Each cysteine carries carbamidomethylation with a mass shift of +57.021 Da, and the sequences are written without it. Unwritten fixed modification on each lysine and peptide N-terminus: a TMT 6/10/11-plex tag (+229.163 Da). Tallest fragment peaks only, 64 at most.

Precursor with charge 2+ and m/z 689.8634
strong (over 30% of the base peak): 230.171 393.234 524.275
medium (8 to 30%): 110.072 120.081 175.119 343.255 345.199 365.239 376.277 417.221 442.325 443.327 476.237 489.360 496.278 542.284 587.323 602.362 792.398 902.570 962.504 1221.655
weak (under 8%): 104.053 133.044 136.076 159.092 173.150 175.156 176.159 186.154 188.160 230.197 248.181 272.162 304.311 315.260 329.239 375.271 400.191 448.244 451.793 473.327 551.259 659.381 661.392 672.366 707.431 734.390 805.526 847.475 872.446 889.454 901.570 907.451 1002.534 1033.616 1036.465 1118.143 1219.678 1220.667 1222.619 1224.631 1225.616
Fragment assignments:
y1 +R	175.119
y3 +NQ	417.221
y6 +FLD	792.398
y8 +ED	1036.465
b1 +L	343.255
b3 +ED	587.323
b4 +F	734.390
b5 +L	847.475
b6 +D	962.504
y3-NH3	400.191
a1	315.260
immonium F	120.081
tag ion	230.171
Peptide: LEDFLDNQR
Conf.: 0.99
Close rivals: none found
Chemical formula: C57[13C]4H96N15[15N]O20; Calculated mass: 1377.7091 Da; Bonds covered: 6 of 8; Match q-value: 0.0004; Protein match: Serine/threonine-protein kinase N2 (Pkn2, O08874); Protein's organism: Rattus norvegicus; Residues whose order the peaks leave open: E2-D3, N7-Q8

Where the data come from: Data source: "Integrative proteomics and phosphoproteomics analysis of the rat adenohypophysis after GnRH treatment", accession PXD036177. Sample source (organism): Rattus norvegicus. Sample details: material: adenohypophysis; multiplexed conditions: negative control and GnRH (gonadorelin) treated. The digestion used trypsin. Fragment spectra were generated by HCD and measured on Q Exactive HF.